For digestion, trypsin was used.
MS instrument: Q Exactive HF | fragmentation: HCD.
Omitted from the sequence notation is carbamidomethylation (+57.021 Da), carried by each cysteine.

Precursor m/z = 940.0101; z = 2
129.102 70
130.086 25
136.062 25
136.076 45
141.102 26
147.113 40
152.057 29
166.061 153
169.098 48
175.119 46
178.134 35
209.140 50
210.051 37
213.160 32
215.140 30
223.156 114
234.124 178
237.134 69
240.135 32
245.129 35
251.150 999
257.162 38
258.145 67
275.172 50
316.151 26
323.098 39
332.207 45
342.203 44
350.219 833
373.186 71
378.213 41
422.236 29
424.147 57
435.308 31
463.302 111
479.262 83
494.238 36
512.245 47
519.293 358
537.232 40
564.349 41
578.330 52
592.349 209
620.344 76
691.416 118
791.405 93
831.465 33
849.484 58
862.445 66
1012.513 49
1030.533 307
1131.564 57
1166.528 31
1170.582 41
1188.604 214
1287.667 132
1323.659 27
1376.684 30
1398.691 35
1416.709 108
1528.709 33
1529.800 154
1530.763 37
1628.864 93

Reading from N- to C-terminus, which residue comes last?
Lysine [K].

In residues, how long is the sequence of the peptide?
Length: 18 residues.

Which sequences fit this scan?
- LHVIEVGTPAAGNTPFQK (prob. 99%)

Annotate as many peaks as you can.
y1	147.113
y2	275.172
y3	422.236
y4	519.293
y5	620.344
y7	791.405
y8	862.445
y10	1030.533
y12	1188.604
y13	1287.667
y14	1416.709
y15	1529.800
y16	1628.864
b2	251.150
b3	350.219
b4	463.302
b5	592.349
b6	691.416
b8	849.484
y1-H2O	129.102
y1-NH3	130.086
y2-H2O	257.162
y2-NH3	258.145
y10-H2O	1012.513
y12-H2O	1170.582
y14-H2O	1398.691
b3-H2O	332.207
b8-H2O	831.465
a2	223.156
a4	435.308
a5	564.349
internal PA-CO	141.102
internal PA	169.098
internal HV-CO	209.140
internal VI	213.160
internal HV	237.134
internal PAA	240.135
internal PF	245.129
internal VIE	342.203
internal PFQ	373.186
internal HVIE	479.262
internal PAAGNT	512.245

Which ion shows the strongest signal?
m/z 251.150 is due to b2, that is, the first 2 residues (LH), charge 1+.

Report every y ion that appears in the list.
y1, y2, y3, y4, y5, y7, y8, y10, y12, y13, y14, y15 and y16.